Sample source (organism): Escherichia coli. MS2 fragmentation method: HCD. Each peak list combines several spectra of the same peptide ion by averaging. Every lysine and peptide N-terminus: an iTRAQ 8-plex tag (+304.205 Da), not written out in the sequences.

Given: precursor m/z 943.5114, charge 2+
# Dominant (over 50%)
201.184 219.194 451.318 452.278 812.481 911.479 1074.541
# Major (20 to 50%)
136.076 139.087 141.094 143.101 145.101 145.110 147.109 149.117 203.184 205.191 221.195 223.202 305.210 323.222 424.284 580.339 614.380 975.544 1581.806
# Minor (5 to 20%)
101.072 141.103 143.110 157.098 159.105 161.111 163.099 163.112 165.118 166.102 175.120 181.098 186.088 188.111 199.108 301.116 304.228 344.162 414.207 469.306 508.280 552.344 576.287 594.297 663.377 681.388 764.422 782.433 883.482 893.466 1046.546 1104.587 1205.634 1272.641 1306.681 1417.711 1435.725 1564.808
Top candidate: FQTTEYPTYK
Probability correct: 99%
Elemental formula: C74[13C]14H132N18[15N]2O25
Protein match: Outer membrane protein X (ompX, P0A917)
Order not shown by the fragments: P7-T8
Fragment ions: 101.072 is immonium Q, 136.076 is immonium Y, 181.098 is internal PT-H2O, 199.108 is internal PT, 305.210 is cleaved tag, 424.284 is a1, 451.318 is y1, 452.278 is b1, 552.344 is a2, 580.339 is b2, 614.380 is y2, 663.377 is b3-H2O, 681.388 is b3, 764.422 is b4-H2O, 782.433 is b4, 812.481 is y4, 883.482 is a5, 893.466 is b5-H2O, 911.479 is b5, 975.544 is y5, 1046.546 is a6, 1074.541 is b6, 1104.587 is y6, 1205.634 is y7, 1272.641 is b8, 1306.681 is y8